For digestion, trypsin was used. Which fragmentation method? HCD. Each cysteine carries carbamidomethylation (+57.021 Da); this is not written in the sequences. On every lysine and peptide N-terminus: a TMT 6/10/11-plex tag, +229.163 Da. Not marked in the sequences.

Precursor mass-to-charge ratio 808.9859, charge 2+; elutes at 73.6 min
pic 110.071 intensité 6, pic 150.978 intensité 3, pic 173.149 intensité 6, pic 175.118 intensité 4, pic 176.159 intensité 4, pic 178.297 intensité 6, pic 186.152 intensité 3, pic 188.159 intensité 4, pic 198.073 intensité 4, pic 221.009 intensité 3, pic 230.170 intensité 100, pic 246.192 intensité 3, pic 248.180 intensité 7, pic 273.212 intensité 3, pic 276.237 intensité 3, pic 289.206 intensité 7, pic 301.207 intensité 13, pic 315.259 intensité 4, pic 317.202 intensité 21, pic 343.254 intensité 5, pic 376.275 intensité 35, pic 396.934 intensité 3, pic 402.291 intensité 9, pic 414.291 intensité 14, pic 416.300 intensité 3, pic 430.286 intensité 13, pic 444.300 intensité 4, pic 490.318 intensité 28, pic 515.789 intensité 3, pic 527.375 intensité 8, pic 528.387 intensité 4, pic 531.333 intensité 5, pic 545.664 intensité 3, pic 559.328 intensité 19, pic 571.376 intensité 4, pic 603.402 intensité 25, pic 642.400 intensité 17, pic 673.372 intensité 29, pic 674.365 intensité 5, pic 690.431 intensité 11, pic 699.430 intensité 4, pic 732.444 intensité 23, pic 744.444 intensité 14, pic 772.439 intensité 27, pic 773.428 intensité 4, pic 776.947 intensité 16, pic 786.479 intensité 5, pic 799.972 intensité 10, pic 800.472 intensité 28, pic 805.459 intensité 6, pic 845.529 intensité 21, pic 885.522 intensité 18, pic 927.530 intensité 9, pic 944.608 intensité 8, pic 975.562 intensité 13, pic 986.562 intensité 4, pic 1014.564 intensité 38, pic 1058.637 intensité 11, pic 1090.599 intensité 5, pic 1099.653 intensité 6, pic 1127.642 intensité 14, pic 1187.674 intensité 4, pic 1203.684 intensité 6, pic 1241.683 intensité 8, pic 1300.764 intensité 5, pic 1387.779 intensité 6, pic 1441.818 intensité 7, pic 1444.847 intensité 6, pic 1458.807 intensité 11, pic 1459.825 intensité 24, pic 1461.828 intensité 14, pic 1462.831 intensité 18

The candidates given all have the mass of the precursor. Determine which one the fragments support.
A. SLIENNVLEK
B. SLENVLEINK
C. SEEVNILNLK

B. Matched b and y ion counts: 6 for A, 17 for B and 7 for C.

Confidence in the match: 0.99
Peak labels:
376.275 y1
490.318 y2
603.402 y3
732.444 y4
845.529 y5
1058.637 y7
1187.674 y8
1300.764 y9
317.202 b1
430.286 b2
559.328 b3
673.372 b4
772.439 b5
885.522 b6
1014.564 b7
1127.642 b8
1241.683 b9
289.206 a1
402.291 a2
531.333 a3
744.444 a5
1099.653 a8
799.972 p-H2O++
800.472 p-NH3++
230.170 tag ion